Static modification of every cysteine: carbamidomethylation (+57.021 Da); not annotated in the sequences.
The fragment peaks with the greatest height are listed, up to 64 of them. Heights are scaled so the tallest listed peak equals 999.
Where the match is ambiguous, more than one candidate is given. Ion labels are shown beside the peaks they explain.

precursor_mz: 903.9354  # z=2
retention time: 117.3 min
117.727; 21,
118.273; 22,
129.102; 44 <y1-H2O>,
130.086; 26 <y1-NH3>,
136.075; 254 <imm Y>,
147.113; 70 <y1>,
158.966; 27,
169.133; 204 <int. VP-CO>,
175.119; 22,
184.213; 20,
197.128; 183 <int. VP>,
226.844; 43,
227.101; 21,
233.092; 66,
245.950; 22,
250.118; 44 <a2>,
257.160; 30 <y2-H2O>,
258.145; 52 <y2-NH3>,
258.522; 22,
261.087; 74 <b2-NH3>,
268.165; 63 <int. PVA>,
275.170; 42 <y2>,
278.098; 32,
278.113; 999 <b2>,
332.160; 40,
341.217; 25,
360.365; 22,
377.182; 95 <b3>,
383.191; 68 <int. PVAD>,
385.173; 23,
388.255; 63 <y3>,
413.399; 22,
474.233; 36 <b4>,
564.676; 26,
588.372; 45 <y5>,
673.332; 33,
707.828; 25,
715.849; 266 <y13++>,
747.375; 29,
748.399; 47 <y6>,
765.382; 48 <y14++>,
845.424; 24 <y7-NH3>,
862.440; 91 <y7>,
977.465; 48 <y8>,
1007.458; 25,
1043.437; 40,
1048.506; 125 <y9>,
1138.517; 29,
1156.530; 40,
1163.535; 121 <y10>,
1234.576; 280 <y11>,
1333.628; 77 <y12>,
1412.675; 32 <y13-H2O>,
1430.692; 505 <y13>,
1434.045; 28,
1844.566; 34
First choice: YNVPVADADNCSLLQK
ID confidence: secure
Modifications: only the fixed ones; Elemental formula: C77H123N21O27S; Monoisotopic mass: 1805.8618 Da; Bond coverage: 13 of 15; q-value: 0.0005; Source protein: Protein kinase C gamma type (PRKCG, P05129); Residues: 286-301; Peptide ends: one end was not made by the enzyme; Order not shown by the fragments: Y1-N2, S12-L13

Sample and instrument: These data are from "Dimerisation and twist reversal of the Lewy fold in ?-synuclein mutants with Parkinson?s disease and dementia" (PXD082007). Sample source (organism): Homo sapiens. Experimental condition: material: brain; extract: sarkosyl-insoluble fraction; clinical group: Parkinson's disease; method: label-free LC-MS/MS, Q Exactive Plus. Proteolysis was carried out with trypsin. For these spectra the fragmentation method was HCD.